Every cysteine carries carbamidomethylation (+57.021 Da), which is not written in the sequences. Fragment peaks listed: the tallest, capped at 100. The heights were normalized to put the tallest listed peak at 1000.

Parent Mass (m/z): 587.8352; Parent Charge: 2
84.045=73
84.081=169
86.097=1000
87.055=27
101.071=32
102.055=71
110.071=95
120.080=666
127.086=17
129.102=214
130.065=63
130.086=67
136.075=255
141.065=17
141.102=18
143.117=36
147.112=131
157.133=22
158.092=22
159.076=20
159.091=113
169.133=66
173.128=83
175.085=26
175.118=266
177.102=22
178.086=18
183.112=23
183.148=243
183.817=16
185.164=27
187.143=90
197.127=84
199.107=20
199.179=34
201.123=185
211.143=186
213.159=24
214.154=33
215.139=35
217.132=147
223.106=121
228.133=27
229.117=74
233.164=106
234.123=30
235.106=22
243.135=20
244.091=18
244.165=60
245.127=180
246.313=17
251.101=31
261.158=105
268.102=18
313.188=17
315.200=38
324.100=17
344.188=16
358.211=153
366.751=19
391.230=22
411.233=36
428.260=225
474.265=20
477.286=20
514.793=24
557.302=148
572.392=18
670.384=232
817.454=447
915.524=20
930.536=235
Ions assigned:
175.118 y_1 +R
428.260 y_4 +GPV
557.302 y_5 +E
670.384 y_6 +L
817.454 y_7 +F
930.536 y_8 +L
245.127 b_2 +FP
358.211 b_3 +L
158.092 y_1-NH3
411.233 y_4-NH3
217.132 a_2
169.133 int(PV-CO)
183.148 int(PL-CO)
197.127 int(PV)
211.143 int(PL)
215.139 int(LE-CO)
233.164 int(LF-CO)
243.135 int(LE)
261.158 int(LF)
84.045 imm E-H2O
86.097 imm L/I
102.055 imm E
120.080 imm F
Top candidate: FPLFLEGPVR (confidence 0.99)
Modifications: none
Calculated mass: 1173.6546 Da
Precursor mass error: +1.0 ppm
Backbone bonds with an ion: 6 of 9
From protein: Uncharacterized protein (PTTT1_LOCUS28740, A0A8J9T804)
Residues: 91-100
Stretches of unproven order: F1-P2, G7-V9

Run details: The sample derives from Phaeodactylum tricornutum. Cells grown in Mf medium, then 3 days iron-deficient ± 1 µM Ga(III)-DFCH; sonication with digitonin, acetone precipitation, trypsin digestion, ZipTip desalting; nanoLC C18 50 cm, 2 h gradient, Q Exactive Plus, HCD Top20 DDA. Sample details: material: cells. Protease: trypsin. The spectra were recorded on Q Exactive Plus.